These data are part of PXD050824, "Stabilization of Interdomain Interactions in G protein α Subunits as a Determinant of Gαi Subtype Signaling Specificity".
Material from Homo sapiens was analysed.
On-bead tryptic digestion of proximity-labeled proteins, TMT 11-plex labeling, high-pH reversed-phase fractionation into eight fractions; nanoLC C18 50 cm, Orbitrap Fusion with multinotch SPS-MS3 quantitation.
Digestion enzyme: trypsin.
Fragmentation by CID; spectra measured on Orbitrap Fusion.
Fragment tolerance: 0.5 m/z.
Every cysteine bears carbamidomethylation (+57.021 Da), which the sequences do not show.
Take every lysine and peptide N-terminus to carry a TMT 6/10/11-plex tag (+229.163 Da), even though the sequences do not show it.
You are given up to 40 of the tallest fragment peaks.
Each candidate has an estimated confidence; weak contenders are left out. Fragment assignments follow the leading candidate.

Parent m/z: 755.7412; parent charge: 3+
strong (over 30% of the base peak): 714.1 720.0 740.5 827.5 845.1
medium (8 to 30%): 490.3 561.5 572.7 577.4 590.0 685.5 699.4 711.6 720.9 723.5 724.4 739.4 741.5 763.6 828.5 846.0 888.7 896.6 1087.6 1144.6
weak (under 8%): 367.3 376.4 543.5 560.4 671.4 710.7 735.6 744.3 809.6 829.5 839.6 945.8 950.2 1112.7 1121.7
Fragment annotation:
b1 367.3
y1 376.4
y2 490.3
y3-NH3 560.4
y8 2+ 561.5
b8 2+ 572.7
y3 577.4
y9 2+ 590.0
y10 2+ 671.4
b10 2+ 685.5
b11 2+ 714.1
y11 2+ 720.0
y4-NH3 723.5
y4 740.5
y4 isotope 741.5
b12 2+ 763.6
b5-H2O 809.6
b5 827.5
b5 isotope 828.5
y5 839.6
b13 2+ 845.1
b14 2+ 888.7
y6 896.6
b15 2+ 945.8
y15 2+ 950.2
b7 1087.6
y8 1121.7
b8 1144.6
Ranking:
1. HPYTVPYGPQGVYSNK, firm, 99%
Mods: only the fixed ones
Formula: C100[13C]8H159N23[15N]2O28
Theoretical neutral mass: 2264.1995 Da
Share of listed intensity explained: 86%
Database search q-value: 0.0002
Protein match: Tyrosine-protein phosphatase non-receptor type 14 (PTPN14, Q15678)
Stretches of unproven order: P2-V5, P9-Q10